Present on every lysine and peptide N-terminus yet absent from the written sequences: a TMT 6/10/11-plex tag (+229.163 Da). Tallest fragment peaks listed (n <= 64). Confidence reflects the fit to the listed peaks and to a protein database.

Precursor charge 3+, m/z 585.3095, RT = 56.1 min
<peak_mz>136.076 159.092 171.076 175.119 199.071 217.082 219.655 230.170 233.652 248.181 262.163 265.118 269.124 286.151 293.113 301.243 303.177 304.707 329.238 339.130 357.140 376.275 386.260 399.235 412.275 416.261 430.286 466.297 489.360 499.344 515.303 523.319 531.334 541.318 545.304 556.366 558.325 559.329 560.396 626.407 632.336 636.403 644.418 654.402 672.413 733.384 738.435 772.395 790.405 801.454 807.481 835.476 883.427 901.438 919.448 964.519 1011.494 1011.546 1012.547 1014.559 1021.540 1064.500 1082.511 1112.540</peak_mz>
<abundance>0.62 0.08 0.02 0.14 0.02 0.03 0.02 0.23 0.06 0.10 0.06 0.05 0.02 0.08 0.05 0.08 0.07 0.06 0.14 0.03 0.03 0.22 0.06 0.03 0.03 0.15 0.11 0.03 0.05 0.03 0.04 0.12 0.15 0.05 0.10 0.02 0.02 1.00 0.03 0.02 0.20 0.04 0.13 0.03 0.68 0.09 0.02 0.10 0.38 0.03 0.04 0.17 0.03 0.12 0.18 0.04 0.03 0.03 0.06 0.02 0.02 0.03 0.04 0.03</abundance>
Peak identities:
imm(Y)	136.076
y1	175.119
internal SE-H2O	199.071
internal SE	217.082
intact tag	230.170
internal YE-CO	265.118
y2-NH3	286.151
internal YE	293.113
a1	301.243
y2	303.177
b1	329.238
y3-NH3	399.235
b2-H2O	412.275
y3	416.261
b2	430.286
a3	531.334
b3-H2O	541.318
y4	545.304
b3	559.329
y5	632.336
a4	644.418
b4-H2O	654.402
b4	672.413
y6	733.384
y7-H2O	772.395
y7	790.405
a5	807.481
b5	835.476
y8-H2O	901.438
y8	919.448
b6	964.519
b7	1021.540
y9-H2O	1064.500
y9	1082.511
Top hit: VTEIYEGTSEIQR
Confidence in the match: 0.99
Theoretical neutral mass: 1752.9097 Da
Precursor error: -1.7 ppm
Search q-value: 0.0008
Neutral mass: 1752.907 Da

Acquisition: The sample derives from Drosophila melanogaster. Sample conditions: run type: fraction series; strain: w1118; material: thorax (skeletal muscle), male; mixed conditions: age 1 week and 8 weeks; fraction: 8. Cleavage enzyme: trypsin. Note that the data were acquired on Orbitrap Fusion with HCD fragmentation.